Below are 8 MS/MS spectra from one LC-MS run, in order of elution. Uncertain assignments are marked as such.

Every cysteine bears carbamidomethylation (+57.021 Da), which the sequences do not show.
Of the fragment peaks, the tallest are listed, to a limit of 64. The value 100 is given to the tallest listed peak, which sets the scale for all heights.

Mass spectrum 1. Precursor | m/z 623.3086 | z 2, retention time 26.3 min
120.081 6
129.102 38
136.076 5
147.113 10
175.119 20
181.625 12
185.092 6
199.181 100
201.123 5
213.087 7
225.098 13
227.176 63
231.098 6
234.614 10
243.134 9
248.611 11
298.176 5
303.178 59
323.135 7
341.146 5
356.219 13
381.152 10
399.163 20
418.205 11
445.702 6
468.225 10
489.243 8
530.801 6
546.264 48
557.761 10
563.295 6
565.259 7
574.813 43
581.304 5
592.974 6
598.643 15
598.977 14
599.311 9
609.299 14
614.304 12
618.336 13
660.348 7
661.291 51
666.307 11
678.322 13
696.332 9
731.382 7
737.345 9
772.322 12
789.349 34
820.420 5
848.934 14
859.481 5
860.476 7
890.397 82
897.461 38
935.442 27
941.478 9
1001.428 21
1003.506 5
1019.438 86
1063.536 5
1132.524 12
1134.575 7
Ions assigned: y1 +R at 175.119; y2 +Q at 303.178; y3 +D at 418.205; y4 +A at 489.243; y5 +G at 546.264; y6 +D at 661.291; y7 +Q at 789.349; y8 +T at 890.397; y8^2 at 445.702; y9 +E at 1019.438; y10 +L at 1132.524; b2 +LL at 227.176; b3 +E at 356.219; y7-NH3 at 772.322; y9-H2O at 1001.428; y10-H2O^2 at 557.761; a2 at 199.181; parent-H2O^2 at 614.304; int. ET-H2O at 213.087; int. ET at 231.098; int. LE at 243.134
Proposed peptide: LLETQDGADQR
Probability correct: 99%
Precursor error: +2.4 ppm; Bond coverage: 10 of 10; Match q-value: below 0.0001

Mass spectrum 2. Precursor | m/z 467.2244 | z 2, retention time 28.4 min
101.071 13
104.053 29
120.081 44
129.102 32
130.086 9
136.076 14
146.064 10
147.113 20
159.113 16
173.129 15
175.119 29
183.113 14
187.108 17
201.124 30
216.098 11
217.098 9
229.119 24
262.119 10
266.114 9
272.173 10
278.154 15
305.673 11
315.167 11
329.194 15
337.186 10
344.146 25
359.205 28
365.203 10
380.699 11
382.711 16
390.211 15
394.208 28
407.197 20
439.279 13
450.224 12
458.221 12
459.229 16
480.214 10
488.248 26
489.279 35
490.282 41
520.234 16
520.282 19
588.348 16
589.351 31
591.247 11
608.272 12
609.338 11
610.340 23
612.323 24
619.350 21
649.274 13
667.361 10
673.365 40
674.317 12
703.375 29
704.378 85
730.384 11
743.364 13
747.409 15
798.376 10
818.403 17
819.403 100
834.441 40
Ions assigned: y1 +R at 175.119; y3 +PG at 329.194; y7^2 at 380.699; y6-NH3 at 612.323; y7-NH3 at 743.364; a1 at 146.064; parent-H2O^2 at 458.221; immonium M at 104.053
Proposed peptide: [Acetyl]-MMSGRPGR
Probability correct: 90%
Precursor error: +2.4 ppm; Bond coverage: 3 of 7; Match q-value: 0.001
Another precursor seems to contribute: VSQVIMEK, charge 2, m/z 467.26; its peaks: y1 at 147.113; b2 at 187.108; b3 at 315.167; y3 at 407.197; y4 at 520.282; y5 at 619.350; y6 at 747.409; y7 at 834.441

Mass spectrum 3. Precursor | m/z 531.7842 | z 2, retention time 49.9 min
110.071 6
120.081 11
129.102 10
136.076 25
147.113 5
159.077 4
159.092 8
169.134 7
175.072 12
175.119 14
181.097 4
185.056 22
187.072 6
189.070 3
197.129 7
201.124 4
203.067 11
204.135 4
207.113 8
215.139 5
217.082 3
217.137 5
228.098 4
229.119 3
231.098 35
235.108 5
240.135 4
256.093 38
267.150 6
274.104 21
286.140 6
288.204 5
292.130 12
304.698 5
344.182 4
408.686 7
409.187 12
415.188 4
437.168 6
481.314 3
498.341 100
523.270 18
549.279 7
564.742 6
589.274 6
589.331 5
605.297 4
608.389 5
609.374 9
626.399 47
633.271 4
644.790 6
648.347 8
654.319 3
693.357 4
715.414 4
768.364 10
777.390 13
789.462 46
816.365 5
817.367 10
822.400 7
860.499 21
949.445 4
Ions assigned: y1 +R at 175.119; y2 +L at 288.204; y4 +PI at 498.341; y5 +Q at 626.399; y6 +Y at 789.462; y7 +A at 860.499; b2 +DS at 203.067; b3 +A at 274.104; b4 +Y at 437.168; y4-NH3 at 481.314; y5-NH3 at 609.374; b2-H2O at 185.056; b3-H2O at 256.093; a2 at 175.072; parent-NH3^2 at 523.270; int. SA at 159.077; int. AY-CO at 207.113; int. AY at 235.108; int. YQ at 292.130; immonium Y at 136.076
Proposed peptide: DSAYQPILR
Probability correct: 99%
Precursor error: +3.1 ppm; Bond coverage: 6 of 8; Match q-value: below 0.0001

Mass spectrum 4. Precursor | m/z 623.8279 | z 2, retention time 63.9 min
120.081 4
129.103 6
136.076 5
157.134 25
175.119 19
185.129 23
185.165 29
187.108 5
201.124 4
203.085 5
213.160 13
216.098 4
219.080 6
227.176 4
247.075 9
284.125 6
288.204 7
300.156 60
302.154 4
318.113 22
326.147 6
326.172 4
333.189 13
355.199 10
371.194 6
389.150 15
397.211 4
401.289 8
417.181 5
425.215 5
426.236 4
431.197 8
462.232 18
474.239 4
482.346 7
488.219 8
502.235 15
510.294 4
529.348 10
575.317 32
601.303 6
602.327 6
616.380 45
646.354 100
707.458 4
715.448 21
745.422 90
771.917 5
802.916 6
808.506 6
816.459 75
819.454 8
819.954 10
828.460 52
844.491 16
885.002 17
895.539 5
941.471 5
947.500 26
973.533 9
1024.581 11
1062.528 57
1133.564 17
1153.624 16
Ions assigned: y1 +R at 175.119; y3 +SA at 333.189; y4 +E at 462.232; y5 +L at 575.317; y6 +A at 646.354; y7 +V at 745.422; y8 +A at 816.459; y9 +M at 947.500; y10 +D at 1062.528; y11 +A at 1133.564; b2 +LA at 185.129; b3 +D at 300.156; b4 +M at 431.197; b5 +A at 502.235; b6 +V at 601.303; a2 at 157.134; a5 at 474.239; int. MA at 203.085; int. DM-CO at 219.080; int. DM at 247.075; int. MAV at 302.154; int. ADM at 318.113; int. ADMA at 389.150; int. DMAV at 417.181
Proposed peptide: LADMAVALESAR
Probability correct: 99%
Precursor error: +2.0 ppm; Bond coverage: 10 of 11; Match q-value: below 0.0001
Another precursor seems to contribute: VLLRPQTSEEVSQILR, charge 3, m/z 623.36; its peaks: b2 at 213.160; y2 at 288.204; y3 at 401.289; b4 at 482.346; y4 at 529.348; y5 at 616.380; b6 at 707.458; y6 at 715.448; b7 at 808.506; y7 at 844.491; b8 at 895.539; y8 at 973.533; b9 at 1024.581; b10 at 1153.624

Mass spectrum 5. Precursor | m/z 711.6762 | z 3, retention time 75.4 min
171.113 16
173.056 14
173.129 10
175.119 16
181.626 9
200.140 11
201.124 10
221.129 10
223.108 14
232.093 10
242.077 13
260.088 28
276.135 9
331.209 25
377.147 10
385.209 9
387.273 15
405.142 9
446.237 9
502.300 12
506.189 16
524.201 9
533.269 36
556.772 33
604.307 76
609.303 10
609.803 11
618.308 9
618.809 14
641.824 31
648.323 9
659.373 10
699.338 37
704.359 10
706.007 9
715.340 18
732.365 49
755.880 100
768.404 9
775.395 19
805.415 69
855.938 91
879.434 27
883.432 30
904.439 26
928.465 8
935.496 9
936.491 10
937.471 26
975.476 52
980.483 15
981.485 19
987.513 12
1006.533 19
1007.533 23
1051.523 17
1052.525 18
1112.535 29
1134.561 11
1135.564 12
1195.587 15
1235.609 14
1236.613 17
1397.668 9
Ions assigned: y1 +R at 175.119; y3 +LV at 387.273; y4 +D at 502.300; y6 +SD at 704.359; y7 +A at 775.395; y8 +E at 904.439; y9 +A at 975.476; y10 +H at 1112.535; y10^2 at 556.772; y12^2 +GL at 641.824; y13 +D at 1397.668; y13^2 at 699.338; y14^2 +I at 755.880; y15^2 +V at 805.415; y16^2 +T at 855.938; y17^2 +Y at 937.471; b2 +DG at 173.056; b3 +S at 260.088; b5 +YT at 524.201; b14^2 at 715.340; y11-H2O^2 at 604.307; y17-H2O^2 at 928.465; b3-H2O at 242.077; b4-H2O at 405.142; b5-H2O at 506.189; a3 at 232.093; parent-NH3^3 at 706.007; int. TV-CO at 173.129; int. TV at 201.124
Proposed peptide: DGSYTVIDGLHAEASDDLVR
Probability correct: 99%
Precursor error: +2.1 ppm; Bond coverage: 15 of 19; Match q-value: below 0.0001
Another precursor seems to contribute: AVVDVHFDPATTFQASDVGR, charge 3, m/z 711.35; its peaks: b2 at 171.113; y3 at 331.209; b4 at 385.209; y4 at 446.237; y5 at 533.269; y7 at 732.365; b7 at 768.404; y8 at 879.434; b8 at 883.432; b9 at 980.483; b10 at 1051.523

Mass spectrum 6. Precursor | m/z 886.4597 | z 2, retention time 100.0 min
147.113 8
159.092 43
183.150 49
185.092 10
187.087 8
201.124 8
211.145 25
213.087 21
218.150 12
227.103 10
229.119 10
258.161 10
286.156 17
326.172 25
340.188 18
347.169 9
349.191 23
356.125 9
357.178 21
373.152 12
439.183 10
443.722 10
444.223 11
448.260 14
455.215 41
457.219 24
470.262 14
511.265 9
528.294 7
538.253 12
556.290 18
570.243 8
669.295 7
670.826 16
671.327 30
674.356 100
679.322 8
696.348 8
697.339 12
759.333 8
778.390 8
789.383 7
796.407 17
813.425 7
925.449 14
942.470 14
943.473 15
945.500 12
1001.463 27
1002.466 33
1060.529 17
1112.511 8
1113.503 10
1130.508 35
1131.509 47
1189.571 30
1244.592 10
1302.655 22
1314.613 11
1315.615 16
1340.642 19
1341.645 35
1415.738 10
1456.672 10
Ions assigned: y3 +GDR at 347.169; y9 at 945.500; y10 +D at 1060.529; y11 +E at 1189.571; y12 +L at 1302.655; y13 +L at 1415.738; b2 +DL at 229.119; b3 +Q at 357.178; b4 +L at 470.262; a2 at 201.124
Proposed peptide: DLQLLEDGDLTVIGDR
Probability correct: 90%
Precursor error: +2.8 ppm; Bond coverage: 7 of 15; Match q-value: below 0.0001
Another precursor seems to contribute: VWGNVGTVEWADPIEDPDPEVMAK, charge 3, m/z 885.42; its peaks: y1 at 147.113; y2 at 218.150; b2 at 286.156; y3 at 349.191; y4 at 448.260; b4 at 457.219; b5 at 556.290; y6 at 674.356; y7 at 789.383; b8 at 813.425; b9 at 942.470; y9 at 1001.463; y10 at 1130.508; b12 at 1314.613; y12 at 1340.642

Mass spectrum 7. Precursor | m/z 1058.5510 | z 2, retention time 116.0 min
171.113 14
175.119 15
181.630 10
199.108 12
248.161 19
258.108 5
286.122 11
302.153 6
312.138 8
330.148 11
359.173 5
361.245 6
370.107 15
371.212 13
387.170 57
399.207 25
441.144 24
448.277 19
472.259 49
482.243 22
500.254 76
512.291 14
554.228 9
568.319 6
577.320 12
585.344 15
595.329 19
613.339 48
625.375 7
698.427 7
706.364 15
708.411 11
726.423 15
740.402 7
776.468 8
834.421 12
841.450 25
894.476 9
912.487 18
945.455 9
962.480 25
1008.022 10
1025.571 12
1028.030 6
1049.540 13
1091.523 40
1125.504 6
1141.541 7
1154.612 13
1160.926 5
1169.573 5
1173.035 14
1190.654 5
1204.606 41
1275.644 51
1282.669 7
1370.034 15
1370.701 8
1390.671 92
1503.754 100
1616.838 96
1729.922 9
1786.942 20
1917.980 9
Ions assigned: y2 +TK at 248.161; y3 +I at 361.245; y4 +S at 448.277; y5 +E at 577.320; y6 +E at 706.364; y7 +Q at 834.421; y8 +Q at 962.480; y9 +E at 1091.523; y10 +L at 1204.606; y11 +A at 1275.644; y12 +D at 1390.671; y13 +L at 1503.754; y14 +I at 1616.838; y15 +I at 1729.922; y16 +G at 1786.942; y17 +M at 1917.980; y18^2 +P at 1008.022; b2 +TP at 199.108; b3 +M at 330.148; b4 +G at 387.170; b5 +I at 500.254; b6 +I at 613.339; b7 +L at 726.423; b8 +D at 841.450; b9 +A at 912.487; b10 +L at 1025.571; b11 +E at 1154.612; b12 +Q at 1282.669; y8-NH3 at 945.455; b3-H2O at 312.138; b5-H2O at 482.243; b6-H2O at 595.329; b7-H2O at 708.411; b9-H2O at 894.476; a2 at 171.113; a3 at 302.153; a4 at 359.173; a5 at 472.259; a6 at 585.344; a7 at 698.427; parent-H2O^2 at 1049.540; int. EQ at 258.108; int. PMG at 286.122; int. PMGI at 399.207; int. PMGII at 512.291; int. PMGIIL at 625.375
Proposed peptide: TPMGIILDALEQQEESITK
Probability correct: 99%
Precursor error: +5.0 ppm; Bond coverage: 17 of 18; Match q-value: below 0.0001

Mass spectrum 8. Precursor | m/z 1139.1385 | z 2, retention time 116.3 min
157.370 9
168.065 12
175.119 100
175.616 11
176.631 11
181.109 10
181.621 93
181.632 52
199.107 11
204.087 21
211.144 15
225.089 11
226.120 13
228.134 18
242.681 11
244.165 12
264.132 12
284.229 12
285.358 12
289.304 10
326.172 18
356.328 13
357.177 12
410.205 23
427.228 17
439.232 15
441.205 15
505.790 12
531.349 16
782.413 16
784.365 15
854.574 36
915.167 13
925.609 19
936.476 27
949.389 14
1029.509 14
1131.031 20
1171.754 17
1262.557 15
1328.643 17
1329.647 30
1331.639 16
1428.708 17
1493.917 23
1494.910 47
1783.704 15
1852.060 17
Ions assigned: y5 at 531.349; y8 +PLI at 854.574; y9 +A at 925.609; y14 at 1493.917; b5 at 427.228; b8 +NQD at 784.365; b5-NH3 at 410.205
Proposed peptide: GAANINQDPQVMLAPLISIALK
Probability correct: 60%
Alternative assignments: something else, probability 40%

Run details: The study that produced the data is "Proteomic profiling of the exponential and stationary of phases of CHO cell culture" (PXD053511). The origin of the sample is Cricetulus griseus. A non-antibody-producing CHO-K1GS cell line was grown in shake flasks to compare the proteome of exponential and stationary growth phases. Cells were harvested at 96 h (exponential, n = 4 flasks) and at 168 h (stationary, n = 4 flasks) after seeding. The sample: strain: CHO-K1GS (non-antibody producing); material: cell pellet; medium: CD FortiCHO with 4 mM L-glutamine; treatment: cycloheximide before harvest; dose: 100 µg/ml for 5 min; time: 96 h (exponential phase). Digested with trypsin. Mass spectrometer Orbitrap Eclipse, fragmentation HCD.